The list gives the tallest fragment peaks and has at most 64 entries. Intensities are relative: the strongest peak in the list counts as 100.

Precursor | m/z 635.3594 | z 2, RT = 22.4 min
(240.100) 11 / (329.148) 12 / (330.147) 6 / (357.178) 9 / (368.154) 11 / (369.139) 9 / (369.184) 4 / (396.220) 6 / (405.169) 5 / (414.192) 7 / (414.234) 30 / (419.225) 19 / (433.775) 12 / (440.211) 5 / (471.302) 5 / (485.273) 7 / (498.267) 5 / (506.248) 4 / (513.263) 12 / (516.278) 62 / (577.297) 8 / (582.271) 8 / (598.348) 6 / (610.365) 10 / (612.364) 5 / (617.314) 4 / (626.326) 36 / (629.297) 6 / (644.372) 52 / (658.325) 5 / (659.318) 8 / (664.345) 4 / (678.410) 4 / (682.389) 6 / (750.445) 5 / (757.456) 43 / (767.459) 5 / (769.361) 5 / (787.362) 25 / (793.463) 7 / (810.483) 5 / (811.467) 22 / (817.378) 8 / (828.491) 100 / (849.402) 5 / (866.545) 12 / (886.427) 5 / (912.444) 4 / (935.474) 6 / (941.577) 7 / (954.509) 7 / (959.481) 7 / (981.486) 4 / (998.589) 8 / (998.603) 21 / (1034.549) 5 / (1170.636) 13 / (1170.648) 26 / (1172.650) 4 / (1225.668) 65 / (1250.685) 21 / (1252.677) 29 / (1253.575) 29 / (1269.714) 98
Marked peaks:
m/z 329.148: b4+
m/z 357.178: DGIA internal
m/z 419.225: y4+
m/z 485.273: a6+
m/z 498.267: y5-H2O+
m/z 513.263: b6+
m/z 516.278: y5+
m/z 644.372: y6+
m/z 757.456: y7+
m/z 810.483: y8-H2O+
m/z 811.467: y8-NH3+
m/z 828.491: y8+
m/z 941.577: y9+
m/z 998.603: y10+
m/z 1170.648: y12+
m/z 1269.714: parent+
Best hit: VGDGIAIKPTGNK (prob. 99%)
Modifications: none
Chemical formula: C55H96N16O18
Explained intensity: 50%
Cleavages seen: 8 of 12
From protein: PTS system glucose-specific EIIA component (crr, P69783)
Position in protein: 47-59
Precursor neutral mass: 1268.704 Da
Stretches of unproven order: G2-D3, T10-K13

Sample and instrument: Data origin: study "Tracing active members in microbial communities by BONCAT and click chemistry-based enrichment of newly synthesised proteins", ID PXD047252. The study covers Saccharomyces cerevisiae and Escherichia coli str. K-12 substr. W3110. Sample conditions: extract: newly synthesised protein eluate (amino acid-blocked streptavidin beads). The peptides result from digestion with trypsin. Instrument of acquisition: Bruker Daltonics timsTOF series.